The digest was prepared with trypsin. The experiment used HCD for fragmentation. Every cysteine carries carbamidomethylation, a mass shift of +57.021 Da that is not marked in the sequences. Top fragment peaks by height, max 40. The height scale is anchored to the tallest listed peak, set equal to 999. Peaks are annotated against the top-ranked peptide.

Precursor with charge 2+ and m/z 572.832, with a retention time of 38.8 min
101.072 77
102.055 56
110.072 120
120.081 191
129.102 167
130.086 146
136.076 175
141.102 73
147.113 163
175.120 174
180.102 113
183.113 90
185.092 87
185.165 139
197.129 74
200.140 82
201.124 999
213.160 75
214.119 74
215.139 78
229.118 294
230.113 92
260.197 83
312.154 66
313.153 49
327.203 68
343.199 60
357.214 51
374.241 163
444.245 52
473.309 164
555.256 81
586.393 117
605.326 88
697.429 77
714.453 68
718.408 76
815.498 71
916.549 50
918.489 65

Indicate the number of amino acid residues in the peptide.
10 residues long.

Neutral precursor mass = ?
1143.649 Da; that is (m/z − 1.00728) times 2.

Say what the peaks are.
147.11 is y1; 260.20 is y2; 374.24 is y3; 473.31 is y4; 586.39 is y5; 714.45 is y6; 815.50 is y7; 916.55 is y8; 229.12 is b2; 129.10 is y1-H2O; 130.09 is y1-NH3; 357.21 is y3-NH3; 697.43 is y6-NH3; 312.15 is b3-H2O; 201.12 is a2; 185.17 is int. IV-CO; 197.13 is int. LT-H2O; 213.16 is int. IV; 214.12 is int. VN; 215.14 is int. LT; 230.11 is int. TQ; 327.20 is int. IVN; 343.20 is int. TQI; 444.25 is int. LTTQ; 101.07 is Q immonium

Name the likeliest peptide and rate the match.
DLTTQIVNIK
Conf.: 0.99

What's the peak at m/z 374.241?
That's y3 at m/z 374.241, in other words the last 3 residues (NIK), charge 1+.

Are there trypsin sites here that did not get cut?
No site was missed.